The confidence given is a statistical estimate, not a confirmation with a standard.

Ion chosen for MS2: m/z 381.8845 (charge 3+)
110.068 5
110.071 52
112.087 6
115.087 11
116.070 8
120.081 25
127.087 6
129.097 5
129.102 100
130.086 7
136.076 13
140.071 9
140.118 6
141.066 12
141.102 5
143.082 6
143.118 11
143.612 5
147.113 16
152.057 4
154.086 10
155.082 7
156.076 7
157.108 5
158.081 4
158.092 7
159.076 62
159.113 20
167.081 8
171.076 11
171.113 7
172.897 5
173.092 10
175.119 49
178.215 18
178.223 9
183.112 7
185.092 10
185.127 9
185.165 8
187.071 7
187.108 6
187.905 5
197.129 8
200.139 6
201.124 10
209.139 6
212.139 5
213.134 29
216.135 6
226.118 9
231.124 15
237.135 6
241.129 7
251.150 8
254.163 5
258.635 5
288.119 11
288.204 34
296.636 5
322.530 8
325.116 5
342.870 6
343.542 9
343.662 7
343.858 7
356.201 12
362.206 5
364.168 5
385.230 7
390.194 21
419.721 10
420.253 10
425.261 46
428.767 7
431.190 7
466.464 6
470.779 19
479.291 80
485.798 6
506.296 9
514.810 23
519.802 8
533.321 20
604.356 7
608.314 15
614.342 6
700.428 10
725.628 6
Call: DATRFKHLR, near certain, 99%
Explained intensity: 48%
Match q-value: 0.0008
From protein: Apolipoprotein B-100 (APOB, P04114)
Location: 42-50
Neutral mass: 1142.632 Da
Residues the ladder does not order: F5-K6
Peaks accounted for: 175.119: y1 +R | 288.204: y2 +L | 425.261: y3 +H | 213.134: y3 2+ | 700.428: y5 +FK | 428.767: y6 2+ +R | 479.291: y7 2+ +T | 514.810: y8 2+ +A | 343.542: y8 3+ | 187.071: b2 +DA | 288.119: b3 +T | 157.108: y1-H2O | 158.092: y1-NH3 | 420.253: y6-NH3 2+ | 470.779: y7-NH3 2+ | 506.296: y8-NH3 2+ | 419.721: b7-H2O 2+ | 159.076: a2 | 155.082: internal AT-H2O | 173.092: internal AT | 251.150: internal HL | 533.321: internal TRFK | 110.071: imm. H | 112.087: imm. R-NH3 | 120.081: imm. F

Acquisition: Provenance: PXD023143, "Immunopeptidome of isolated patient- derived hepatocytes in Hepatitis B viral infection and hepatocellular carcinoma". The sample was obtained from Homo sapiens. Sample conditions: extract: HLA-I bound peptides (immunoprecipitation). Protease digestion: not performed. Precursors were fragmented using HCD; instrument: Orbitrap Fusion Lumos.